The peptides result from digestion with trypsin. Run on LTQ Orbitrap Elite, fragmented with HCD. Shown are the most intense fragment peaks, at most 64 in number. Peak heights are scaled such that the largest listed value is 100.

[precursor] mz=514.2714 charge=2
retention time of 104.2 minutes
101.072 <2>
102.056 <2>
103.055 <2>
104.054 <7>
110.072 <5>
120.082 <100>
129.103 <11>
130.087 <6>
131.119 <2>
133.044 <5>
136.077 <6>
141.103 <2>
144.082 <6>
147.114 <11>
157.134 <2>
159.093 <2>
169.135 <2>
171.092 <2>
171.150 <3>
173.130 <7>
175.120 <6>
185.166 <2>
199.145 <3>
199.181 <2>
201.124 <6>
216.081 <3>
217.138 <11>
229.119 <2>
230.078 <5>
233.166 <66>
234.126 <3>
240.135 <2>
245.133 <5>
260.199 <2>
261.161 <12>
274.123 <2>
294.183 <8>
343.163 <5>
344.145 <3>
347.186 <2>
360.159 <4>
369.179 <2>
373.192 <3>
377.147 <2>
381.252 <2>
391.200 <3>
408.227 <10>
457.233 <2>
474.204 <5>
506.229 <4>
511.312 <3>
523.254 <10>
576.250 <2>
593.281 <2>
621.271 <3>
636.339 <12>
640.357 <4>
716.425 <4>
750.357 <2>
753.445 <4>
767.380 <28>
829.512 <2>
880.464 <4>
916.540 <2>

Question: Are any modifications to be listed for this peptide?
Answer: No reportable modification.

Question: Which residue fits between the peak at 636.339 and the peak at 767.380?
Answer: Taking the difference yields 131.041, in agreement with methionine (M), residue mass 131.040.

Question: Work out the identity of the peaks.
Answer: M immonium 104.054; F immonium 120.082; y1-H2O 129.103; y1-NH3 130.087; y1 147.114; LD-CO internal 201.124; IM-CO internal 217.138; LD internal 229.119; DN internal 230.078; a2 233.166; IM internal 245.133; b2 261.161; y2 294.183; LDN internal 343.163; MLD internal 360.159; DNF internal 377.147; y3-NH3 391.200; y3 408.227; MLDN internal 474.204; y4-NH3 506.229; y4 523.254; y5 636.339; y6-NH3 750.357; y6 767.380; y7 880.464

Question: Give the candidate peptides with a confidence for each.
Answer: FIMLDNFK
Est. probability: 99%

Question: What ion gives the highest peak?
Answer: That peak, m/z 120.082, is F immonium: the immonium ion of phenylalanine.

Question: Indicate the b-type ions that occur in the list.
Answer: b2.

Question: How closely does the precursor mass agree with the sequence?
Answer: The calculated m/z equals 514.2677; accordingly, the error equals +7.2 ppm.

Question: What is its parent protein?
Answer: Yim1p (YIM1, Q5AHE9), residues 304 to 311.